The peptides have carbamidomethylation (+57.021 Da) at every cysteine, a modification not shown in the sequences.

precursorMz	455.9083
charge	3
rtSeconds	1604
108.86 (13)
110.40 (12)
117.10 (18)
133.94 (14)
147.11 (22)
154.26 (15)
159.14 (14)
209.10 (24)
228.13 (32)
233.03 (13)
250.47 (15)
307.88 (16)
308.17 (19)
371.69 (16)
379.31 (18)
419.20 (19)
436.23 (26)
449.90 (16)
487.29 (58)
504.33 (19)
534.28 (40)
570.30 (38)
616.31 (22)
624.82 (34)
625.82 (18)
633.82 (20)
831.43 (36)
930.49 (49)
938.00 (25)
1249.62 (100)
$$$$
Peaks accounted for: 147.11 y1 | 487.29 y4 | 831.43 y8 | 930.49 y9 | 534.28 y10 2+ | 633.82 y12 2+ | 228.13 b2 | 436.23 b4 | 371.69 y7-H2O 2+ | 1249.62 y12-NH3 | 624.82 y12-H2O 2+ | 419.20 b4-NH3 | 449.90 precursor-H2O 3+ | 209.10 internal AH | 308.17 internal AHV
Candidate sequences:
  VQAHVAEGSPKDK	99%
PTMs: none | Molecular formula: C58H96N18O20 | Error: -1.3 ppm | Share of listed intensity explained: 65% | Cleavages seen: 7 of 12

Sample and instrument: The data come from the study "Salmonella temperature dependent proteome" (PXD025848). Derived from Salmonella enterica subsp. enterica serovar Typhimurium str. 14028S. Sample conditions: strain: 14028s (NCTC 12023); genotype: wild type; material: whole cell lysate; treatment: growth temperature 20 °C; medium: LB medium. Peptides were produced with trypsin as the protease. The data come from Q Exactive.